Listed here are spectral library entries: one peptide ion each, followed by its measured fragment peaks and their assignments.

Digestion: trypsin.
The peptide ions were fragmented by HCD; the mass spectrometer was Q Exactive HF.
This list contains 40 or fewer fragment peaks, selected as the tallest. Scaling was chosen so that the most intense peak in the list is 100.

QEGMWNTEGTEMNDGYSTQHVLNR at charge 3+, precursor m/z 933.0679
1534.703 <28> [y13]  1403.666 <48> [y12]  1289.620 <37> [y11]  1199.557 <23>
1177.025 <24>  1176.549 <33>  1174.596 <83> [y10]  1128.517 <22>
1117.591 <21>  1083.484 <40> [y19 2+]  1074.970 <32> [y19-NH3 2+]  1026.459 <37> [y18 2+]
999.478 <25>  975.934 <30> [y17 2+]  954.511 <97> [y8]  927.068 <21> [prec-H2O 3+]
911.413 <54> [y16 2+]  867.480 <38> [y7]  836.417 <17>  767.854 <23> [y13 2+]
766.432 <32> [y6]  638.372 <74> [y5]  615.223 <46> [b5-NH3]  587.801 <28> [y10 2+]
501.313 <57> [y4]  446.171 <21> [b4]  429.144 <28> [b4-NH3]  428.160 <18> [b4-H2O]
402.244 <88> [y3]  353.145 <83>  315.129 <49> [b3]  301.130 <17> [int WN]
298.102 <23> [b3-NH3]  289.162 <39> [y2]  258.108 <42> [b2]  241.081 <23> [b2-NH3]
230.113 <38> [a2]  175.119 <38> [y1]  159.091 <100> [imm. W]  136.075 <41> [imm. Y]
Reliability: confident

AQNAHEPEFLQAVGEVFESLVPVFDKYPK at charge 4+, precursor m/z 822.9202
1568.835 <14> [y13]  1421.771 <12> [y12]  1292.723 <19> [y11]  1205.693 <9> [y10]
1137.532 <27> [b10]  1092.607 <25> [y9]  1024.445 <56> [b9]  1012.542 <13> [y18 2+]
993.539 <100> [y8]  977.018 <15> [y17 2+]  927.487 <19> [y16 2+]  877.378 <30> [b8]
861.433 <8>  834.451 <7> [y14 2+]  797.416 <10> [y6]  784.924 <9> [y13 2+]
750.382 <21> [int PVFDKY]  732.373 <10>  668.817 <17> [b12 2+]  651.281 <31> [b6]
633.296 <16> [b11 2+]  587.319 <13> [int PVFDK]  569.269 <14> [b10 2+]  555.267 <7>
535.328 <8> [y4]  522.236 <7> [b5]  512.727 <20> [b9 2+]  498.729 <15>
497.274 <13> [y8 2+]  459.224 <8> [int PVFD]  299.171 <6> [int QAV]  286.140 <20> [int VGE]
277.118 <7> [int EF]  244.165 <17> [y2]  242.150 <11> [int LQ]  200.103 <15> [b2]
187.071 <8> [int GE]  136.075 <8> [imm. Y]  129.102 <7> [y1-H2O]  120.081 <49> [imm. F]
Reliability: confident

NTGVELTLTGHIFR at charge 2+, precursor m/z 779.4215
1342.746 <34> [y12]  1285.724 <13> [y11]  1191.552 <13>  1186.658 <98> [y10]
1168.650 <12> [y10-H2O]  1057.614 <64> [y9]  1010.497 <14>  971.478 <10>
944.531 <98> [y8]  897.421 <13>  856.453 <21>  849.419 <9>
843.484 <50> [y7]  759.383 <11>  730.400 <52> [y6]  629.352 <32> [y5]
572.333 <9> [y4]  501.228 <12> [b5]  484.202 <9> [b5-NH3]  372.188 <17> [b4]
344.194 <15> [a4]  322.187 <14> [y2]  286.139 <10> [int GVE]  273.119 <45> [b3]
270.180 <10>  255.108 <16> [b3-H2O]  246.156 <10>  229.118 <9> [int VE]
216.098 <100> [b2]  201.123 <9> [int VE-CO]  198.087 <12> [b2-H2O]  188.103 <27> [a2]
175.119 <27> [y1]  171.112 <10>  171.076 <13>  159.092 <17>
143.081 <11>  136.076 <40>  129.102 <31>  120.081 <18> [imm. F]
Reliability: confident

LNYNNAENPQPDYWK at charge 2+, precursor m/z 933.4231
1475.653 <12> [y12]  1361.607 <13> [y11]  1247.568 <17> [y10]  1176.531 <22> [y9]
1158.518 <7> [b10]  1047.487 <28> [y8]  1030.462 <6> [b9]  916.393 <9>
915.429 <6> [y7-H2O]  899.358 <6>  819.368 <10> [b7]  802.337 <6> [b7-NH3]
787.341 <6> [int PQPDYW]  708.334 <100> [y5]  690.326 <11> [b6]  673.294 <10> [b6-NH3]
611.271 <7>  602.258 <11> [b5-NH3]  601.263 <7> [int PQPDY]  585.231 <6>
574.263 <6>  562.230 <8> [int PDYW]  534.235 <6>  496.254 <15> [y3]
392.152 <9>  391.197 <8> [b3]  376.150 <12> [int PDY]  333.192 <20> [y2]
280.129 <5>  278.113 <16> [int NY]  250.118 <8> [int NY-CO]  228.134 <44> [b2]
226.118 <11> [int PQ]  211.107 <9> [b2-NH3]  183.113 <10>  159.091 <6> [imm. W]
147.113 <12> [y1]  136.075 <21> [imm. Y]  130.086 <6> [y1-NH3]  129.102 <7> [y1-H2O]
Reliability: confident

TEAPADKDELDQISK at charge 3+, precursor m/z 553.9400
1261.628 <10> [y11]  1190.588 <11> [y10]  1075.560 <7> [y9]  1048.513 <11>
1012.456 <7>  947.466 <22> [y8]  847.394 <9>  832.440 <14> [y7]
728.356 <9>  715.361 <42> [y13 2+]  706.356 <7> [y13-H2O 2+]  703.398 <8> [y6]
679.842 <74> [y12 2+]  679.328 <6>  646.361 <14>  631.316 <12> [y11 2+]
595.798 <6> [y10 2+]  590.313 <11> [y5]  475.288 <10> [y4]  453.565 <16> [y12 3+]
347.229 <8> [y3]  302.134 <14> [b3]  284.124 <16> [b3-H2O]  260.196 <7>
234.145 <32> [y2]  231.097 <96> [b2]  213.086 <6> [b2-H2O]  203.102 <100> [a2]
185.092 <18>  175.105 <14>  169.097 <14> [int AP]  168.065 <11>
159.076 <13>  157.097 <7>  147.113 <29> [y1]  141.102 <16> [int AP-CO]
140.070 <21>  136.075 <9>  130.086 <30> [y1-NH3]  129.102 <36> [y1-H2O]
Reliability: confident